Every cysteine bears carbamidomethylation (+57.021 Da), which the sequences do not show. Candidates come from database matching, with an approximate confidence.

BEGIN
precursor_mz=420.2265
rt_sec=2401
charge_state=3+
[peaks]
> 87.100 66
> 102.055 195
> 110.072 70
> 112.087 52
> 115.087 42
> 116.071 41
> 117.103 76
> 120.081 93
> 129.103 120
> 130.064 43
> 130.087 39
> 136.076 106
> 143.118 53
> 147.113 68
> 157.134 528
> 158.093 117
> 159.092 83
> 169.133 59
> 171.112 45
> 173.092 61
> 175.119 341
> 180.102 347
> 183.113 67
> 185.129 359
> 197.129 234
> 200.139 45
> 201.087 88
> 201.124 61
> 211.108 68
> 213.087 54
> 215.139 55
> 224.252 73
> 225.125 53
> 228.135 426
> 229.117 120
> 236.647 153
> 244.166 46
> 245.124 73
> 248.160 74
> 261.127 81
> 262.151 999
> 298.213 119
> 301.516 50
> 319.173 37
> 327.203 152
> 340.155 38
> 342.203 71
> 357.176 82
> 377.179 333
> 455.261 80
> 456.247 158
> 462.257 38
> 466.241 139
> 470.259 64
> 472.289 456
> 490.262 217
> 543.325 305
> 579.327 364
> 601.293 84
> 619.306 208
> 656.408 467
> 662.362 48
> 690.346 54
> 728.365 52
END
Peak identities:
102.055 → immonium E
112.087 → immonium R-NH3
158.093 → y1-NH3
175.119 → y1
200.139 → a2
211.108 → b2-NH3
228.135 → b2
245.124 → y2-NH3
262.151 → y2
327.203 → b3
342.203 → VEI internal
357.176 → QVE internal
377.179 → y3
456.247 → b4
470.259 → QVEI internal
490.262 → y4
601.293 → y5-H2O
619.306 → y5
690.346 → y6
Sequence: VQVEIAEIDSR (almost certain)
Elemental formula: C53H91N15O20
Source protein: Polyribonucleotide nucleotidyltransferase (pnp, A0ABY6IDH1)

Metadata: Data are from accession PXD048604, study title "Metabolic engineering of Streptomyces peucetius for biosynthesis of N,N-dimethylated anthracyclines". Sample: Streptomyces peucetius subsp. caesius. The sample was digested using trypsin. Acquisition: HCD on Q Exactive HF.